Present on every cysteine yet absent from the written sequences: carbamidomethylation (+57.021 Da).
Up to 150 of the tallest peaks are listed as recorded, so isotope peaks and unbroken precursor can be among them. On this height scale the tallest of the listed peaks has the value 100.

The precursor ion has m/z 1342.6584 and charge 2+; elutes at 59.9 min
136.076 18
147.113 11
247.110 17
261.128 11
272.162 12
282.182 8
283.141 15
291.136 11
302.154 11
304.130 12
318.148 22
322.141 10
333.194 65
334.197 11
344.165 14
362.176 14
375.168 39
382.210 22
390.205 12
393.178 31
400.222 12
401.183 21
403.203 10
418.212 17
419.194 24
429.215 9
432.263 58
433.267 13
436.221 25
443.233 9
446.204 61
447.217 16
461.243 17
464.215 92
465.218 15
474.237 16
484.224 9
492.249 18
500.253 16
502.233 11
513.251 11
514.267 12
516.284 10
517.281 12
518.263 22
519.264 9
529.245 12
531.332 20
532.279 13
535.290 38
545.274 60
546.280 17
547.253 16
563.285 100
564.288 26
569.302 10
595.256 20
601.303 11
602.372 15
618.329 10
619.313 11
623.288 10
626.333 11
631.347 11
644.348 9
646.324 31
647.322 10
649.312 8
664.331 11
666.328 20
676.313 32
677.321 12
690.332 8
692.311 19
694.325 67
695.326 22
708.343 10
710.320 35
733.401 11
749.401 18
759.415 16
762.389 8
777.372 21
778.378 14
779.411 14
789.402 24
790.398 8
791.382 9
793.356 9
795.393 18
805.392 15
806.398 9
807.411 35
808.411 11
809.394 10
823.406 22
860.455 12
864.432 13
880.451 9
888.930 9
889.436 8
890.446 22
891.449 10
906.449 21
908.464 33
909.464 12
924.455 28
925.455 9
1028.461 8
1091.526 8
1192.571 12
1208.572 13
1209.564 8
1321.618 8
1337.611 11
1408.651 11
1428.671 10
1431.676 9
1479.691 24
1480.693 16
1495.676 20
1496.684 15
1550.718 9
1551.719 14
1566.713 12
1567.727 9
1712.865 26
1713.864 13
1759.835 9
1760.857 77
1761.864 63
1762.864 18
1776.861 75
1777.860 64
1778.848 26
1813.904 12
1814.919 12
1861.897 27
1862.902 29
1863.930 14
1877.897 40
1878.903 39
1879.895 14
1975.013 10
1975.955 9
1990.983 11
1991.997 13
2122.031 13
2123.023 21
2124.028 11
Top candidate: AGYTAVMITPLASAETNEDM[Oxidation]AVVWK [confident]
Monoisotopic mass: 2683.2873 Da | Matched intensity: 56% | Source protein: KN motif and ankyrin repeat domain-containing protein 4 (KANK4, Q5T7N3) | Residues: 857-881
Fragment ions:
* 136.076 = imm Y
* 147.113 = y1
* 272.162 = TAV internal
* 282.182 = PLA internal
* 302.154 = AVM internal
* 304.130 = GYT-H2O internal
* 318.148 = M[Oxidation]AV internal
* 322.141 = GYT internal
* 333.194 = y2
* 334.197 = y2 isotope
* 375.168 = b4-H2O
* 393.178 = b4
* 403.203 = TAVM internal
* 432.263 = y3
* 433.267 = y3 isotope
* 436.221 = a5
* 443.233 = MITP internal
* 446.204 = b5-H2O
* 464.215 = b5
* 465.218 = b5 isotope
* 531.332 = y4
* 535.290 = a6
* 545.274 = b6-H2O
* 546.280 = b6-H2O isotope
* 563.285 = b6
* 564.288 = b6 isotope
* 602.372 = y5
* 666.328 = a7
* 676.313 = b7-H2O
* 677.321 = b7-H2O isotope
* 694.325 = b7
* 695.326 = b7 isotope
* 749.401 = y6
* 779.411 = a8
* 789.402 = b8-H2O
* 790.398 = b8-H2O isotope
* 807.411 = b8
* 808.411 = b8 isotope
* 864.432 = y7
* 888.930 = y16 2+
* 889.436 = y16 2+ isotope
* 890.446 = b9-H2O
* 891.449 = b9-H2O isotope
* 908.464 = b9
* 909.464 = b9 isotope
* 1208.572 = y10
* 1337.611 = y11
* 1408.651 = y12
* 1431.676 = y13-CH4SO
* 1495.676 = y13
* 1496.684 = y13 isotope
* 1566.713 = y14
* 1567.727 = y14 isotope
* 1712.865 = y16-CH4SO
* 1713.864 = y16-CH4SO isotope
* 1759.835 = y16-NH3
* 1776.861 = y16
* 1777.860 = y16 isotope
* 1813.904 = y17-CH4SO
* 1814.919 = y17-CH4SO isotope
* 1877.897 = y17
* 1878.903 = y17 isotope
* 1879.895 = y17 2nd isotope
* 1990.983 = y18
* 1991.997 = y18 isotope
* 2122.031 = y19
* 2123.023 = y19 isotope
* 2124.028 = y19 2nd isotope

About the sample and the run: organism=Homo sapiens. Proteins were subjected to digestion with trypsin. Precursor fragmentation: HCD.